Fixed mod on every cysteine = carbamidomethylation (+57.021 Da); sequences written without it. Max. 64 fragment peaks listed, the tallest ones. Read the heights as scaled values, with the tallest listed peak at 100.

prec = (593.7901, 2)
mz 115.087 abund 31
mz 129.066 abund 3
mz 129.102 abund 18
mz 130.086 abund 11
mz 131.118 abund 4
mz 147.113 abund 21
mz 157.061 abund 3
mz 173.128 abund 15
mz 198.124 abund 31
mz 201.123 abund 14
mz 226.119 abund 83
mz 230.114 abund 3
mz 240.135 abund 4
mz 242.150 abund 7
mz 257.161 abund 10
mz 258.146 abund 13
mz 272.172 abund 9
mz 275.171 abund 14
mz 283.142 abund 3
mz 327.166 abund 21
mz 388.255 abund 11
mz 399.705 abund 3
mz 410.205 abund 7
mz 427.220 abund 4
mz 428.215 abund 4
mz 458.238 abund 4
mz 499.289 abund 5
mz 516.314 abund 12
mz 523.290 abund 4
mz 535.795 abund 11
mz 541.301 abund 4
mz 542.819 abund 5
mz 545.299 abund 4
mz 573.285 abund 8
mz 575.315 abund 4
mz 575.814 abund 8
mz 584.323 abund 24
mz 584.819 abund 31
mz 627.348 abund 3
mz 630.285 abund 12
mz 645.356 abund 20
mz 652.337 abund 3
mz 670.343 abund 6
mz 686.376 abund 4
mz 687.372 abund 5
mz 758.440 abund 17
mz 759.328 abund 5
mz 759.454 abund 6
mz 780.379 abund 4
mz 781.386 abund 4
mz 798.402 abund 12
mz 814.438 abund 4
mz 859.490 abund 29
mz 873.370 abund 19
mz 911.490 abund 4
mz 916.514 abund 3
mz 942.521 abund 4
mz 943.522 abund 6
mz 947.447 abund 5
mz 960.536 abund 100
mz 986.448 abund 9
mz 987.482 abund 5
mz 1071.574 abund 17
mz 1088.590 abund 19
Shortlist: {"SLLNEGDGEPR": "90%"}
Mods: none | Elemental formula: C48H79N15O20 | Calculated monoisotopic mass: 1185.5626 Da | Precursor error: +2.6 ppm | Matched intensity: 11% | Bonds covered: 6 of 10 | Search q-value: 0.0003 | From protein: Damage-control phosphatase ARMT1 (Armt1, A6H630) | Protein's organism: Mus musculus | Measured neutral mass: 1185.566 Da | Residues whose order the peaks leave open: S1-L2, G6-D7, G8-E9, P10-R11
Peak assignments:
173.128 a2
201.123 b2
272.172 y2
458.238 y4
630.285 y6
759.328 y7
873.370 y8
986.448 y9

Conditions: The material is from Mus musculus. Sample conditions: material: primary myoblasts; genotype: floxed control (Tnf flox); time: 2 days differentiation; extract: cytoplasmic protein fraction. Cleaved with trypsin. The spectra come from Orbitrap Exploris 480, and fragmentation was by HCD.